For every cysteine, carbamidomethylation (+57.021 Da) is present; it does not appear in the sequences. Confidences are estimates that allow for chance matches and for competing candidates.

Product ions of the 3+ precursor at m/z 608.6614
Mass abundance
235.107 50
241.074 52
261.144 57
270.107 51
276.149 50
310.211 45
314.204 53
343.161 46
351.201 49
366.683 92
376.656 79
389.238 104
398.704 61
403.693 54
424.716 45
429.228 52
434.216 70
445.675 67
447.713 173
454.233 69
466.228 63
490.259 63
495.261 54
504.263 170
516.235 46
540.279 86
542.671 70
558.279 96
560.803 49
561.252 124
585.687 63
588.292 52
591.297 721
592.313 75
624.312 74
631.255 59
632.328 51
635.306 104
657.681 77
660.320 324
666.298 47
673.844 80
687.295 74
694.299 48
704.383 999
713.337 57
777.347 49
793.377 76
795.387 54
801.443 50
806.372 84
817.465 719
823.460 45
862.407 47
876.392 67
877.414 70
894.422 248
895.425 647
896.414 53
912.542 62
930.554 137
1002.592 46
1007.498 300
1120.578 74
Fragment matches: 389.24 y3 +LEK; 504.26 y4 +D; 591.30 y5 +S; 704.38 y6 +L; 817.47 y7 +I; 930.55 y8 +L; 561.25 b5; 660.32 b6 +V; 894.42 b8 +YA; 447.71 b8^2+; 1007.50 b9 +L; 1120.58 b10 +I; 560.80 b10^2+; 912.54 y8-18; 632.33 a6; 235.11 internal YA
Best match: TSKDEVYALILSDLEK
Confidence: very high, 99%
PTMs: none
Molecular formula: C81H134N18O29
Error: +3.3 ppm
Explained intensity: 55%
Backbone bonds with an ion: 8 of 15
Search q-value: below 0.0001
From protein: RagB/SusD domain protein (Fjoh_4433, A5FBI4)
Species: Flavobacterium johnsoniae
Precursor neutral mass: 1822.962 Da

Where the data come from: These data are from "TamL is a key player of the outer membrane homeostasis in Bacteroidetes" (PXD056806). Sample origin: Flavobacterium johnsoniae. Experimental condition: medium: CYE medium. Digestion: trypsin. Which instrument? timsTOF Pro.